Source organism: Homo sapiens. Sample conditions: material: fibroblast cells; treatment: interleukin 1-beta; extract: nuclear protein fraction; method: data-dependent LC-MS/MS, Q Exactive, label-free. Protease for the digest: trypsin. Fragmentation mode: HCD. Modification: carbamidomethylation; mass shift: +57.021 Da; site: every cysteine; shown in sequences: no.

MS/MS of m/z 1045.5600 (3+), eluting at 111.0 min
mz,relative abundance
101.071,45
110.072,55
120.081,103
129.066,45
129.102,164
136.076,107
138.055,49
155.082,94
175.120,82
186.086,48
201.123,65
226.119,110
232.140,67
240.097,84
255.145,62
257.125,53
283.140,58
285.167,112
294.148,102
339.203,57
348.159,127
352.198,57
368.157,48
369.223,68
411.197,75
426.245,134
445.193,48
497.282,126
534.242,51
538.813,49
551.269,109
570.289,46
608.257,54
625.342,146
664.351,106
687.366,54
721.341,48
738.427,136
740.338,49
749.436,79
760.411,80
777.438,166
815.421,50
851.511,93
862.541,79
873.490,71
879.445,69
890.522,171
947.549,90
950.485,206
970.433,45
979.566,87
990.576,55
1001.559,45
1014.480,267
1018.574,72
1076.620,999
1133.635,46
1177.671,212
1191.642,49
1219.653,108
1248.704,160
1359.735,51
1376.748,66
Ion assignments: {"101.071": "a1", "110.072": "imm H", "129.066": "internal-GA", "155.082": "internal-GP", "175.120": "y1", "186.086": "internal-GQ", "226.119": "internal-PGA", "255.145": "y2-NH3", "257.125": "internal-QQ", "283.140": "internal-GPGA", "285.167": "b2", "339.203": "internal-PGAL", "352.198": "y3-NH3", "369.223": "y3", "411.197": "internal-PGAGQ", "426.245": "y4", "497.282": "y5", "534.242": "b4-NH3", "538.813": "y11++", "551.269": "b4", "625.342": "y6", "664.351": "b5", "687.366": "b14++", "738.427": "y7", "749.436": "a6", "760.411": "b6-NH3", "777.438": "b6", "815.421": "b17++", "851.511": "y8", "873.490": "b7-NH3", "879.445": "b18++", "890.522": "b7", "947.549": "b8", "979.566": "y10", "990.576": "a9", "1001.559": "b9-NH3", "1018.574": "b9", "1076.620": "y11", "1177.671": "y12", "1219.653": "b12", "1248.704": "y13", "1359.735": "y14-NH3", "1376.748": "y14"}
Matches:
  QRHELLLGAGSGPGAGQQQATPGALLQAGPPR selected as M+1 | 0.90
Modifications: none
Formula: C134H221N45O42
Bond coverage: 22 of 31
Protein match: U5 small nuclear ribonucleoprotein 40 kDa protein (SNRNP40, Q96DI7)
Protein's organism: Homo sapiens
Precursor neutral mass: 3133.658 Da (M+1 peak)
Order taken from the database: Q1-R2, H3-E4, G10-G12, P13-G14, A15-Q17, G23-A24